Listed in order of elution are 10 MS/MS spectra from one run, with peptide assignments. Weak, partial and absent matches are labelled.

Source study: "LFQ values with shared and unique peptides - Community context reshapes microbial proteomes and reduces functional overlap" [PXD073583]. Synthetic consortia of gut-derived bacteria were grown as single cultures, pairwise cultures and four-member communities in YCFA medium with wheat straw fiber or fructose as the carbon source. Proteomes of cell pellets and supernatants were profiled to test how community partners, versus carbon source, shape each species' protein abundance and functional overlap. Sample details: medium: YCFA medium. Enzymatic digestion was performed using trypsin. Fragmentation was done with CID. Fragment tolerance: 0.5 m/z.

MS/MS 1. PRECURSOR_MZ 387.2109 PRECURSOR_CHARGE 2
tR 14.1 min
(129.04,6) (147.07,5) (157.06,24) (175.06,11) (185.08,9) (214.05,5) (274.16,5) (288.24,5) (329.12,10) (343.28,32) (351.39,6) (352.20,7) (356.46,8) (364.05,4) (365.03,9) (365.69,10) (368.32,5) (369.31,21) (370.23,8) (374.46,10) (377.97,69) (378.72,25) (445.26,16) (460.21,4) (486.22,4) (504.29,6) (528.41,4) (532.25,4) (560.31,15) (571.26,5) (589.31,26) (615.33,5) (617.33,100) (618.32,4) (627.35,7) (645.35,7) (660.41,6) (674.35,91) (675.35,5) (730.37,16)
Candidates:
1. VGGN(deam)AQVK: 0.99
PTMs: deamidation on N4; Calculated monoisotopic mass: 772.4079 Da; Precursor mass error: -0.9 ppm; Cleavages seen: 5 of 7; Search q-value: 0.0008; Protein match: ATP synthase subunit alpha (atpA, A0A1M6BYB3); Order not shown by the fragments: A5-V7
Matched peaks: y1 (147.07); y4 (445.26); y5 (560.31); y6 (617.33); y7 (674.35); b2 (157.06); b3 (214.05); b4 (329.12); b7 (627.35); prec-H2O++ (377.97); y6 iso1 (618.32); y7 iso1 (675.35)

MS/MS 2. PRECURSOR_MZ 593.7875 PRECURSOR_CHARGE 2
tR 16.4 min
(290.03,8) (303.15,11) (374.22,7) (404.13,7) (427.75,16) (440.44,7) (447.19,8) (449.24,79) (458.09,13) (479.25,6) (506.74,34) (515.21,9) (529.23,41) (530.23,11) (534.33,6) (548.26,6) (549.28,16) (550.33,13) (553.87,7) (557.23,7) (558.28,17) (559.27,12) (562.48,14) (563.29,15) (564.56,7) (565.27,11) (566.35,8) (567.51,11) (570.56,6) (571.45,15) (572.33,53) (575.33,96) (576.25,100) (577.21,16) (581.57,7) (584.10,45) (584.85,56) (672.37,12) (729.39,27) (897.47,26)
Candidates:
1. SSDPAGPK(carb)AADK: 0.75
Matched peaks: y4 (404.13); y5 (575.33); y6 (672.37); y7 (729.39); y9 (897.47); y9++ (449.24); y10++ (506.74); b3 (290.03); b5 (458.09); b6 (515.21); b9++ (427.75); y5-H2O (557.23); y5-NH3 (558.28); prec-H2O++ (584.85)

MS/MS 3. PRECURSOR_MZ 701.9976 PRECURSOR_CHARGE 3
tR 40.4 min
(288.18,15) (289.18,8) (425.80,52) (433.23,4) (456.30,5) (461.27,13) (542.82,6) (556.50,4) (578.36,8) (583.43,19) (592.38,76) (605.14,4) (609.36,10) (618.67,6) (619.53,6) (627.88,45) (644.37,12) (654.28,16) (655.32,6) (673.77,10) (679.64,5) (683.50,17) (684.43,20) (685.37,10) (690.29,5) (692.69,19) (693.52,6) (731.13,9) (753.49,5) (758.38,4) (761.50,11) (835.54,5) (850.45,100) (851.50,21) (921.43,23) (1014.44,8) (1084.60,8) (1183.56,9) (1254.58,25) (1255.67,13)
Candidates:
1. AVNTEENPDNVAPVAYN(deam)GTK: 0.85
PTMs: deamidation on N17; Calculated monoisotopic mass: 2102.9756 Da; Precursor mass error: -2.2 ppm; Cleavages seen: 8 of 19; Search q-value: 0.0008; Protein match: non-reducing end alpha-L-arabinofuranosidase (SAMN02745229_03265, A0A1M6C3N9); Order not shown by the fragments: A1-E6, P8-N10, Y16-K20
Matched peaks: y6 (654.28); y7 (753.49); y8 (850.45); y8++ (425.80); y9 (921.43); y9++ (461.27); y13++ (673.77); y14++ (731.13); b6 (644.37); b7 (758.38); b10 (1084.60); b10++ (542.82); b11 (1183.56); b11++ (592.38); b12 (1254.58); b12++ (627.88); b15++ (761.50); y3-NH3 (288.18); y5 or b11-H2O++ (583.43); y6 iso1 (655.32); y8 iso1 (851.50); b12 iso1 (1255.67)

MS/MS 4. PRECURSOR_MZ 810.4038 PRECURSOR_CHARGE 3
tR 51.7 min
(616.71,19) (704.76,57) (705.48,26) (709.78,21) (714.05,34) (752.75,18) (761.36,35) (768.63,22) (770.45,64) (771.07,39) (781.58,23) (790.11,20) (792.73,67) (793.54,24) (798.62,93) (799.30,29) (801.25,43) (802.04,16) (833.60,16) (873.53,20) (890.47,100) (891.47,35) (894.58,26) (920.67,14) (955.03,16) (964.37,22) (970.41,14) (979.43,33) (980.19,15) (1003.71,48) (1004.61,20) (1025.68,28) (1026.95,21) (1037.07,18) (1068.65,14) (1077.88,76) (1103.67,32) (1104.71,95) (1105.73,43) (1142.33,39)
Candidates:
1. GTVVSHSIIMN(deam)GTQIGENSNIEK: 0.90
PTMs: deamidation on N11; Calculated monoisotopic mass: 2428.1904 Da; Precursor mass error: -0.3 ppm; Cleavages seen: 11 of 22; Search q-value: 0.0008; Protein match: Glucose-1-phosphate adenylyltransferase (glgC, A0A1M5XXM6); Order not shown by the fragments: G1-V4, S5-I8, N11-Q14, E17-N18, N20-I21
Matched peaks: y7 (833.60); y8 (890.47); y9 (1003.71); y14++ (768.63); y19++ (1037.07); b8 (781.58); b9 (894.58); b10 (1025.68); b14++ (714.05); b15++ (770.45); b16++ (799.30); b18++ (920.67); b19++ (964.37); b21++ (1077.88); b22++ (1142.33); y8-NH3 (873.53); b16-H2O++ (790.11); b21-H2O++ (1068.65); y8 iso1 (891.47); y9 iso1 (1004.61)

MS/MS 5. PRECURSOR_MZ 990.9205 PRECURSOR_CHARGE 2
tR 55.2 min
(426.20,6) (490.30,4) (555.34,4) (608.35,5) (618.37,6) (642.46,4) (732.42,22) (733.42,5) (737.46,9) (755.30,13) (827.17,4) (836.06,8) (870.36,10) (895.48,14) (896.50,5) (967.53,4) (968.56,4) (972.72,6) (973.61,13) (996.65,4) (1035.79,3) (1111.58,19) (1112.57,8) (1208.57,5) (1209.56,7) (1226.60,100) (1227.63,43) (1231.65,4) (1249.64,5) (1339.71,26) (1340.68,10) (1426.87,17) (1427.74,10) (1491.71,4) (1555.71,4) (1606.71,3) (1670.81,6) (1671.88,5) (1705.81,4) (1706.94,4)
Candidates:
1. YFDESLN(deam)DTYNQDVEK: 0.99
PTMs: deamidation on N7; Calculated monoisotopic mass: 1979.8272 Da; Precursor mass error: -0.4 ppm; Cleavages seen: 13 of 15; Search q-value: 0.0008; Protein match: Peptide/nickel transport system substrate-binding protein (SAMN02745229_00618, A0A1M5TTC9); Order not shown by the fragments: Y1-F2, E15-K16
Matched peaks: y4 (490.30); y5 (618.37); y6 (732.42); y7 (895.48); y8 (996.65); y9 (1111.58); y10 (1226.60); y11 (1339.71); y12 (1426.87); y13 (1555.71); y14 (1670.81); y14++ (836.06); b3 (426.20); b4 (555.34); b5 (642.46); b6 (755.30); b7 (870.36); b10 (1249.64); b12 (1491.71); b13 (1606.71); b14 (1705.81); y10-H2O (1208.57); y10-NH3 (1209.56); b6-H2O (737.46); b8-H2O (967.53); b10-H2O (1231.65); y6 iso1 (733.42); y7 iso1 (896.50); y9 iso1 (1112.57); y10 iso1 (1227.63); y11 iso1 (1340.68); y12 iso1 (1427.74); y14 iso1 (1671.88); b14 iso1 (1706.94)

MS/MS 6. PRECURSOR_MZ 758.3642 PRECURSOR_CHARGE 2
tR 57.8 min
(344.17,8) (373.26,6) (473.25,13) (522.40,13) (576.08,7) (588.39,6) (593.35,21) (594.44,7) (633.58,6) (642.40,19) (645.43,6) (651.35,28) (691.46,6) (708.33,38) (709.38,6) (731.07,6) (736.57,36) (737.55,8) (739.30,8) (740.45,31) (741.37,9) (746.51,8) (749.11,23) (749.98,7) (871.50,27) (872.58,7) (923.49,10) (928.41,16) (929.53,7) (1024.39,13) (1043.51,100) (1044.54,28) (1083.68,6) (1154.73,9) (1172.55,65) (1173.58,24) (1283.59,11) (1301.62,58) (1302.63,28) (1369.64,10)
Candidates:
1. TLEEN(deam)GYDGYLLK: 0.99
PTMs: deamidation on N5; Calculated monoisotopic mass: 1514.7141 Da; Precursor mass error: -0.1 ppm; Cleavages seen: 9 of 12; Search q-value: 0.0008; Protein match: Tagaturonate reductase (SAMN02745229_03996, A0A1M6FZE2); Order not shown by the fragments: T1-L2, G9-Y10
Matched peaks: y3 (373.26); y5 (593.35); y6 (708.33); y7 (871.50); y8 (928.41); y9 (1043.51); y9++ (522.40); y10 (1172.55); y11 (1301.62); y11++ (651.35); b3 (344.17); b4 (473.25); b5 (588.39); b6 (645.43); b8 (923.49); b12 (1369.64); y6-NH3 (691.46); y11-H2O (1283.59); y11-H2O++ (642.40); y5 iso1 (594.44); y6 iso1 (709.38); y7 iso1 (872.58); y8 iso1 (929.53); y9 iso1 (1044.54); y10 iso1 (1173.58); y11 iso1 (1302.63)

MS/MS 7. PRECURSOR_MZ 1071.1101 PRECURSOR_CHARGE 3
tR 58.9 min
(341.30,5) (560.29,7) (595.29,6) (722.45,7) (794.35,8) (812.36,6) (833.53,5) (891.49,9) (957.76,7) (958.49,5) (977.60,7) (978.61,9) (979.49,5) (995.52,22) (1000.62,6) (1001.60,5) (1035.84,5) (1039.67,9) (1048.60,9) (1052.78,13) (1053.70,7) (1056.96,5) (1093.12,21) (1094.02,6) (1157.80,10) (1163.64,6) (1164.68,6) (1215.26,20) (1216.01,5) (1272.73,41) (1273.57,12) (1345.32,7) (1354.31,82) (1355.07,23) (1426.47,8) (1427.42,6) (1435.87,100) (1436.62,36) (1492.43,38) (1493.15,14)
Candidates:
1. NLLYYDDEGGNYEDDNMQYEDEPRPR via the M+1 peak: 0.45
2. NLLYYDDEGGN(deam)YEDDNMQYEDEPRPR: 0.15
3. NLLYYDDEGGNYEDDN(deam)MQYEDEPRPR: 0.05
Matched peaks (best match): y9++ (595.29); y15++ (978.61); y16++ (1035.84); y18++ (1093.12); y19++ (1157.80); y20++ (1215.26); y21++ (1272.73); y22++ (1354.31); y23++ (1435.87); y24++ (1492.43); y24+++ (995.52); b3 (341.30); y23-H2O++ (1426.47)

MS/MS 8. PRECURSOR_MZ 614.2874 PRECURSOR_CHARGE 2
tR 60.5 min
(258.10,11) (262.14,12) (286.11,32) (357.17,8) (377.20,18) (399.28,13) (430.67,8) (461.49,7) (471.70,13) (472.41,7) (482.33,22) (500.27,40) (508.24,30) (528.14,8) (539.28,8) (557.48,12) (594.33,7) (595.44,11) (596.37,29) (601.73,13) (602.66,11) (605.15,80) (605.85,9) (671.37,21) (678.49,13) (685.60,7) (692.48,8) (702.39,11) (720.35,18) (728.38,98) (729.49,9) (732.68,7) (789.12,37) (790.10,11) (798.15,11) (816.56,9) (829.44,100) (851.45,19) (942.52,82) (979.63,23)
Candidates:
1. DGILTGYMN(deam)SR: 0.98
PTMs: deamidation on N9; Calculated monoisotopic mass: 1226.5601 Da; Precursor mass error: +0.1 ppm; Cleavages seen: 7 of 10; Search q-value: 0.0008; Protein match: TldD protein (SAMN02745229_01034, A0A1M5WJA1); Order not shown by the fragments: D1-I3, S10-R11
Matched peaks: y2 (262.14); y3 (377.20); y4 (508.24); y5 (671.37); y6 (728.38); y7 (829.44); y8 (942.52); y8++ (471.70); b3 (286.11); b4 (399.28); b5 (500.27); b7 (720.35); b8 (851.45); b5-H2O (482.33); b6-H2O (539.28); b7-H2O (702.39); a3 (258.10); a7 (692.48); prec-H2O++ (605.15); y6 iso1 (729.49)

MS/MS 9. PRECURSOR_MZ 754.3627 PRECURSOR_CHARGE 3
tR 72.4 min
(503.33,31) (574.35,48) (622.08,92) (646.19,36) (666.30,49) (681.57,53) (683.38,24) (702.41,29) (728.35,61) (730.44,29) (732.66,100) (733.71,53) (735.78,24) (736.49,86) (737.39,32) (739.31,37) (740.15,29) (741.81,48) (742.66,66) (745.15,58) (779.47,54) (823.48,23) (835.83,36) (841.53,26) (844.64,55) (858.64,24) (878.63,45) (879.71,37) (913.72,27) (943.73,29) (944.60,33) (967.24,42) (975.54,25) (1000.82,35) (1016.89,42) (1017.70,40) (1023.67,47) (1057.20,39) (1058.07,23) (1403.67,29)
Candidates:
1. QDTEVTDADIDAEIK(carb)AELNK: 0.40
Matched peaks: y4 (503.33); y5 (574.35); y7 (858.64); b9 (975.54); b13 (1403.67); b13++ (702.41); b15++ (844.64); b17++ (944.60); b18++ (1000.82); y7-NH3 (841.53)

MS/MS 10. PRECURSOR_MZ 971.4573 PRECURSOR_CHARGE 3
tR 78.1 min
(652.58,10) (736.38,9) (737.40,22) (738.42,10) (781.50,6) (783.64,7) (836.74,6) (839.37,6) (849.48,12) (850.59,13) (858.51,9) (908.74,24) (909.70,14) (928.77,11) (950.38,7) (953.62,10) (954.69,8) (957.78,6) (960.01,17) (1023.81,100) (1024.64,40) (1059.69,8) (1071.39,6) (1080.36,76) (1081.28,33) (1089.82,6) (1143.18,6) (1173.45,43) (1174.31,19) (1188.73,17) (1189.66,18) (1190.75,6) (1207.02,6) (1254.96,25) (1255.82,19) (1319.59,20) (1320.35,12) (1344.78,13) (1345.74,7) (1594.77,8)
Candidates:
1. QFEYWLN(deam)DSYFDDTTKQELLSIR: 0.65
2. QFEYWLNDSYFDDTTKQ(deam)ELLSIR: 0.05
Localization is not certain.
Matched peaks (best match): y7 (858.51); y10 (1188.73); y11++ (652.58); y13++ (783.64); y15++ (908.74); y17++ (1023.81); y18++ (1080.36); y19++ (1173.45); y20++ (1254.96); y20+++ (836.74); y22+++ (928.77); b5-H2O (736.38); b5-NH3 (737.40); b6-H2O (849.48); a6 (839.37); y21++ or a10 (1319.59); b5-NH3 iso1 (738.42)